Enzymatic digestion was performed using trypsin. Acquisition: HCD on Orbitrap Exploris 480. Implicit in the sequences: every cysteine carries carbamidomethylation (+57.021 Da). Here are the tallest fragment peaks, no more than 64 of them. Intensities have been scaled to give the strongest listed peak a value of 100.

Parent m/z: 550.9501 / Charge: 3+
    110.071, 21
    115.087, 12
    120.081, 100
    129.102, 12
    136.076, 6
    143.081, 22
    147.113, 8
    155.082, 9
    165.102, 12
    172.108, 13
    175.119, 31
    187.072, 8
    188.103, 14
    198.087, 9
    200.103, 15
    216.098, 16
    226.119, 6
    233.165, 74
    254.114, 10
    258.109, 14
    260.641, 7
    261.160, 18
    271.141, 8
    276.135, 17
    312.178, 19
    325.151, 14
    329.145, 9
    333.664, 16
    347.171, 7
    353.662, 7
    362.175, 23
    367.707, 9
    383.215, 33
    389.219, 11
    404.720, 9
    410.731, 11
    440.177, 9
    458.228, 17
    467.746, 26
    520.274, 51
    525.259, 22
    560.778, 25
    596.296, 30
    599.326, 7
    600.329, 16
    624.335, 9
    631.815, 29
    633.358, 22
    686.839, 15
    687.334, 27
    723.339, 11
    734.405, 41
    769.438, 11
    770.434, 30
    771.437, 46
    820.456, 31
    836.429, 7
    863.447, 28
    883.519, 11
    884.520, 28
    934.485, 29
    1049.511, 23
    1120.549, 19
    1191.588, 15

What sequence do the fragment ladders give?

The precursor m/z of 550.9501 at charge 3+ translates to a neutral mass of 1649.828 Da.

y series, read from the C-terminus, beginning at water plus a proton (19.018):
y1 175.119: +156.101 = R
y2 312.178: +137.059 = H
y3 383.215: +71.037 = A
y4 520.274: +137.059 = H
y5 633.358: +113.084 = L/I
y6 734.405: +101.047 = T
y7 863.447: +129.042 = E
y8 934.485: +71.038 = A
y9 1049.511: +115.026 = D
y10 1120.549: +71.038 = A
y11 1191.588: +71.039 = A
From the last y ion to the intact peptide (MH+): 459.25 = a gap of unknown composition

Series: b; read from: N-terminus; start: a proton (1.007):
b2 261.160: +260.153 = a gap consistent with F + L/I
b3 389.219: +128.059 = Q

b 389.219 plus y 1191.588 differs from the neutral mass plus two protons by 71.04 = A

Reading, N- to C-terminus: <260.153>QAAADAETLHAHR (unresolved stretches are given as masses). Mass does not tell L from I, so L stands for either.

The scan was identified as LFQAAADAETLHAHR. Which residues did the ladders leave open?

LF accounts for the 260.153 gap (calc. 260.152).
The whole peptide comes to 1649.827 Da, against 1649.828 measured.

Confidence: 0.99
Peak identities: y1 175.119 | y2 312.178 | y3 383.215 | y4 520.274 | y4²⁺ 260.641 | y5 633.358 | y6 734.405 | y6²⁺ 367.707 | y7 863.447 | y8 934.485 | y8²⁺ 467.746 | y9 1049.511 | y9²⁺ 525.259 | y10 1120.549 | y10²⁺ 560.778 | y11 1191.588 | y11²⁺ 596.296 | y12²⁺ 631.815 | b2 261.160 | b3 389.219 | y13-H2O²⁺ 686.839 | y13-NH3²⁺ 687.334 | a2 233.165 | int AA-CO 115.087 | int AA 143.081 | int QA-CO 172.108 | int AD 187.072 | int QA 200.103 | int AAD 258.109 | int QAA 271.141 | int FQ 276.135 | int AAAD 329.145 | int FQA 347.171 | Imm-H 110.071 | Imm-F 120.081